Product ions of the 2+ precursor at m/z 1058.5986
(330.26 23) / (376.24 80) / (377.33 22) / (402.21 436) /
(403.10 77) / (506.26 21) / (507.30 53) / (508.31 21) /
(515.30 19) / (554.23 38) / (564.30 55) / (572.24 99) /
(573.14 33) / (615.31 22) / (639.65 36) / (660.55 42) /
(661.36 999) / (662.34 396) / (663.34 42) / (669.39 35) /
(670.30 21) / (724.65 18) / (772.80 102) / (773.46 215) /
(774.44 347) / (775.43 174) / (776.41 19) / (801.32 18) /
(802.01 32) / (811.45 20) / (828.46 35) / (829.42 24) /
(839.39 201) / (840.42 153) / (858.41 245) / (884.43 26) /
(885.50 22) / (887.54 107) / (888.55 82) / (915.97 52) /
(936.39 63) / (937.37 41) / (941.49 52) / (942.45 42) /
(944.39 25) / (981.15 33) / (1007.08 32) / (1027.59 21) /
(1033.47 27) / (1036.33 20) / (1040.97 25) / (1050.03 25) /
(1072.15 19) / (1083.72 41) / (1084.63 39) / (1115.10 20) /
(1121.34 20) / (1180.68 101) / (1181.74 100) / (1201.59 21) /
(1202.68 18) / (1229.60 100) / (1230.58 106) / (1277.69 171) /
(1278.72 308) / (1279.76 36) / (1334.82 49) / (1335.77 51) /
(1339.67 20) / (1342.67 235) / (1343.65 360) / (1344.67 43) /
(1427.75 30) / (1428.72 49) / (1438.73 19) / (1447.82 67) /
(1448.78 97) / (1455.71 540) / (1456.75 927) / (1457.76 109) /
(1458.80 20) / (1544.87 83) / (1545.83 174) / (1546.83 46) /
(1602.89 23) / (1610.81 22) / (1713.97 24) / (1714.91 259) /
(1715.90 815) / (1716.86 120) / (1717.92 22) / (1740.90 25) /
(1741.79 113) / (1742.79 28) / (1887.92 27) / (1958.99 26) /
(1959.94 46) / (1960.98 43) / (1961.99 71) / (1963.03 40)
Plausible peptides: {"(+229.16)-GDP(+15.99)GPP(+15.99)GPPPVILPGMK(+229.16)": "probable"}
Theoretical neutral mass: 2115.1804 Da | Error: +1.1 ppm | Share of listed intensity explained: 52% | Cleavages seen: 14 of 16 | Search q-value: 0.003 | Protein match: Collagen alpha-2(IV) chain (COL4A2, P08572) | Protein's organism: Homo sapiens | Observed mass: 2115.183 Da
What each peak is:
376.24 → y(1) +K(+229.16)
507.30 → y(2) +M
564.30 → y(3) +G
661.36 → y(4) +P
774.44 → y(5) +L
887.54 → y(6) +I
1083.72 → y(8) +PV
1180.68 → y(9) +P
1277.69 → y(10) +P
1334.82 → y(11) +G
1447.82 → y(12) +P(+15.99)
1544.87 → y(13) +P
772.80 → y(13)²⁺
1714.91 → y(15) +P(+15.99)G
858.41 → y(15)²⁺
402.21 → b(2) +(+229.16)-GD
515.30 → b(3) +P(+15.99)
572.24 → b(4) +G
669.39 → b(5) +P
839.39 → b(7) +P(+15.99)G
936.39 → b(8) +P
1033.47 → b(9) +P
1229.60 → b(11) +PV
1342.67 → b(12) +I
1455.71 → b(13) +L
1740.90 → b(16) +PGM
554.23 → b(4)-H2O
811.45 → a(7)
1201.59 → a(11)
1427.75 → a(13)
377.33 → y(1) M+1
403.10 → b(2) M+1
508.31 → y(2) M+1
573.14 → b(4) M+1
662.34 → y(4) M+1
775.43 → y(5) M+1
937.37 → b(8) M+1
1335.77 → y(11) M+1

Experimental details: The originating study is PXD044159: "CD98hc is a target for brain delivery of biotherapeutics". Sample origin: Homo sapiens. Digest: trypsin. Instrument = Orbitrap Fusion; fragmentation = CID. Low-resolution MS/MS; allow 0.5 m/z on fragment masses.